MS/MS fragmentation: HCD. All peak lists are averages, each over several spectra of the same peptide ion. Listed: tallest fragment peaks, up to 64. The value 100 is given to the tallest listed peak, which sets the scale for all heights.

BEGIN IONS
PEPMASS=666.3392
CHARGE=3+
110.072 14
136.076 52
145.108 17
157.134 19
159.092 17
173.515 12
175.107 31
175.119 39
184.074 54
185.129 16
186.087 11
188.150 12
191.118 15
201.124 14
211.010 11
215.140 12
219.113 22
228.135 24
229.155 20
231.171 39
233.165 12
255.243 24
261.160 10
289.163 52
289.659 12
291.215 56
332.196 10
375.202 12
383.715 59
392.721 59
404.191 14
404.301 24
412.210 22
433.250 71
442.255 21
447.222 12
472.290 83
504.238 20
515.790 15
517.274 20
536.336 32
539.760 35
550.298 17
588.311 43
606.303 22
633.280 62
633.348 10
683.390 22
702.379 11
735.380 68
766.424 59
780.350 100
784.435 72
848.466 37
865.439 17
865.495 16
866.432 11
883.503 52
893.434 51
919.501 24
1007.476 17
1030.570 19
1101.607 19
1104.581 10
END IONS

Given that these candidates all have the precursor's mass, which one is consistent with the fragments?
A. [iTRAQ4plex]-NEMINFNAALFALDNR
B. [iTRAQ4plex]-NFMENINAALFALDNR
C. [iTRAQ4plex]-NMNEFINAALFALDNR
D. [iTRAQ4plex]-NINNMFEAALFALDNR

Choose C, [iTRAQ4plex]-NMNEFINAALFALDNR. Match counts for b and y ions: 11 for A, 12 for B, 14 for C and 9 for D.

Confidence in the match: firm
Peaks accounted for: 145.11 tag ion, 175.12 y1, 289.16 y2, 332.20 internal ALF, 375.20 internal FIN, 404.19 y3, 447.22 internal FALD, 504.24 b3, 517.27 y4, 588.31 y5, 633.28 b4, 735.38 y6, 780.35 b5, 848.47 y7, 865.44 a6, 866.43 a6 M+1, 893.43 b6, 919.50 y8, 1007.48 b7, 1104.58 y10